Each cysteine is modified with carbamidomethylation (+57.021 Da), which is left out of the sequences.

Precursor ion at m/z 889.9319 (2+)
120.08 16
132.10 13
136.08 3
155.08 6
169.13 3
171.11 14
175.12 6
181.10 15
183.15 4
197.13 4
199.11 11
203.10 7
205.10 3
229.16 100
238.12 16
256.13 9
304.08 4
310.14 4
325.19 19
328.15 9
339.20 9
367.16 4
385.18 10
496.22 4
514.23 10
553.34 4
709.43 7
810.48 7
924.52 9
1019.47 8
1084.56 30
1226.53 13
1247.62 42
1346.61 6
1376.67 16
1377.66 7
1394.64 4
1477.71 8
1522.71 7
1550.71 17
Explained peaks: 229.16 y2 | 1247.62 y10 | 1084.56 y9 | 325.19 internal-PVQ | 1550.71 b13 | 120.08 imm(F) | 1376.67 y11 | 238.12 internal-GPT-H2O | 181.10 internal-PT-H2O | 171.11 internal-PT-CO | 1226.53 b10 | 132.10 y1 | 199.11 internal-PT | 385.18 b4-H2O | 514.23 b5-H2O | 339.20 y3-H2O | 924.52 y8 | 256.13 internal-GPT | 328.15 internal-PTE | 1477.71 y12 | 709.43 y6 | 810.48 y7 | 1522.71 a13 | 155.08 internal-GP | 310.14 internal-PTE-H2O | 553.34 y5 | 197.13 internal-PV | 205.10 b2 | 136.08 imm(Y) | 169.13 internal-PV-CO
Proposed peptide: FGPTEYCNTRPVQPI
P(correct): 0.99
Alternative assignments: n/a
PTMs: only the fixed ones | Calculated mass: 1777.8458 Da | Explained intensity: 89% | Backbone bonds with an ion: 11 of 14 | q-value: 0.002 | Protein: Scleritin (I1VRM5) | Residues: 124-138 | Observed mass: 1777.849 Da | Peptide ends: one end was not made by the enzyme | Order not shown by the fragments: F1-G2, P11-Q13

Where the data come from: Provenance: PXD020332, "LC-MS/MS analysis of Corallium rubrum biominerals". Source organism: Corallium rubrum. Hypochlorite-cleaned biominerals decalcified in 4% acetic acid; soluble and insoluble matrices separated, short SDS-PAGE single band, in-gel trypsin digestion; nanoLC C18 40 min gradient, Q Exactive HF, positive DDA top10 HCD. Sample conditions: material: sclerites; extract: insoluble organic matrix (acetic acid insoluble); setting: aquarium-cultured colonies, 18 °C seawater. Protease: trypsin. Instrument: Q Exactive HF.